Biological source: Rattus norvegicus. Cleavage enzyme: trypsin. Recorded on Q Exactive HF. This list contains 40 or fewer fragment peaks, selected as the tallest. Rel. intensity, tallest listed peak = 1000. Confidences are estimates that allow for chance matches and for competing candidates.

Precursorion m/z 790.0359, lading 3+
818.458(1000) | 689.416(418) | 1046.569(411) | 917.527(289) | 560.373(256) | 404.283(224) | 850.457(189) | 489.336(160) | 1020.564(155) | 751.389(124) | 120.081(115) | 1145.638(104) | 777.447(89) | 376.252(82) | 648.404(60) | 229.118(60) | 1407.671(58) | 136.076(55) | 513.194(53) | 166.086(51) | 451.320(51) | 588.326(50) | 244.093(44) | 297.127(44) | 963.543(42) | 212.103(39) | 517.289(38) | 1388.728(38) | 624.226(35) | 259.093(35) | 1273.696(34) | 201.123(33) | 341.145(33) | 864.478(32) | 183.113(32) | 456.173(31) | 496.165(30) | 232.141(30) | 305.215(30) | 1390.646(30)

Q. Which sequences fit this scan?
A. (+304.21)-ALAEEVEVQDGPNEDGNMF (99%)

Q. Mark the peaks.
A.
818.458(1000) b(5) | 689.416(418) b(4) | 1046.569(411) b(7) | 917.527(289) b(6) | 560.373(256) b(3) | 404.283(224) ? | 850.457(189) ? | 489.336(160) b(2) | 1020.564(155) ? | 751.389(124) ? | 120.081(115) immonium F | 1145.638(104) b(8) | 777.447(89) ? | 376.252(82) b(1) | 648.404(60) ? | 229.118(60) internal EV | 1407.671(58) ? | 136.076(55) ? | 513.194(53) internal PNEDG | 166.086(51) y(1) | 451.320(51) ? | 588.326(50) ? | 244.093(44) internal QD | 297.127(44) y(2) | 963.543(42) ? | 212.103(39) internal PN | 517.289(38) ? | 1388.728(38) b(10) | 624.226(35) ? | 259.093(35) internal EE | 1273.696(34) b(9) | 201.123(33) internal EV-CO | 341.145(33) internal PNE | 864.478(32) ? | 183.113(32) ? | 456.173(31) internal PNED | 496.165(30) ? | 232.141(30) ? | 305.215(30) cleaved tag | 1390.646(30) ?